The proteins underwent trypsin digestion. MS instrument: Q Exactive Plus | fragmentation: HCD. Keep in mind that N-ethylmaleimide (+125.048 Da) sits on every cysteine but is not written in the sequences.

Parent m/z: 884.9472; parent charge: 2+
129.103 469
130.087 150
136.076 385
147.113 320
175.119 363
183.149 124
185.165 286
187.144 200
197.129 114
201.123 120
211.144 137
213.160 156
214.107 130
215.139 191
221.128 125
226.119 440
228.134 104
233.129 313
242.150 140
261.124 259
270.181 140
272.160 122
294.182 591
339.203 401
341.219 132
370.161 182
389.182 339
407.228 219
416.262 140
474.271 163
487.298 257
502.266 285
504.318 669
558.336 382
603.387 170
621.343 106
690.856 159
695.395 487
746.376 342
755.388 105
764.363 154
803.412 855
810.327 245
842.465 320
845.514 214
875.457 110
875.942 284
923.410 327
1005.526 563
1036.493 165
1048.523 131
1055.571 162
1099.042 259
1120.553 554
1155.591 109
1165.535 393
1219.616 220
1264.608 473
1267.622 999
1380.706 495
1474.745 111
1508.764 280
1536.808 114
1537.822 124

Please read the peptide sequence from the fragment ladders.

Precursor record: m/z 884.9472 | charge 2+ | neutral mass 1767.880 Da.

y series | from C-terminus | start H2O + H+ (19.018):
y1 175.119: +156.101 = R
y3 416.262: +241.143 = a gap consistent with L/I + Q
y4 487.298: +71.036 = A
y5 558.336: +71.038 = A
y6 695.395: +137.059 = H
y7 842.465: +147.070 = F
y8 1005.526: +163.061 = Y
y9 1120.553: +115.027 = D
y10 1267.622: +147.069 = F
y11 1380.706: +113.084 = L/I
y12 1508.764: +128.058 = Q
MH+ - last y ion: 260.12 = a gap consistent with L/I + M(+15.99), or P + Y

b ions: N-terminus first, starting mass one proton (1.007):
b2 261.124: +260.117 = a gap consistent with L/I + M(+15.99), or P + Y
b3 389.182: +128.058 = Q
b4 502.266: +113.084 = L/I
b6 764.363: +262.097 = a gap consistent with D + F, or M + M

The steps fix {260.117}QLFDYFHAA{241.143}R, where a mass stands for residues that they leave open. L stands for leucine or isoleucine, which have the same mass.

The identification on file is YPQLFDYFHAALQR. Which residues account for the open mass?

260.117: YP, 260.116 by calculation
241.143: LQ, 241.143 by calculation
The peptide's calculated mass is 1767.873 Da.

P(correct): 0.99
Interpreted peaks:
136.076 → Y immonium
175.119 → y1
226.119 → internal PQ
233.129 → a2
242.150 → internal QL
261.124 → b2
339.203 → internal PQL
389.182 → b3
416.262 → y3
474.271 → a4
487.298 → y4
502.266 → b4
558.336 → y5
690.856 → y11++
695.395 → y6
746.376 → y12-NH3++
764.363 → b6
803.412 → y13++
842.465 → y7
875.942 → p-H2O++
1005.526 → y8
1120.553 → y9
1267.622 → y10
1380.706 → y11
1508.764 → y12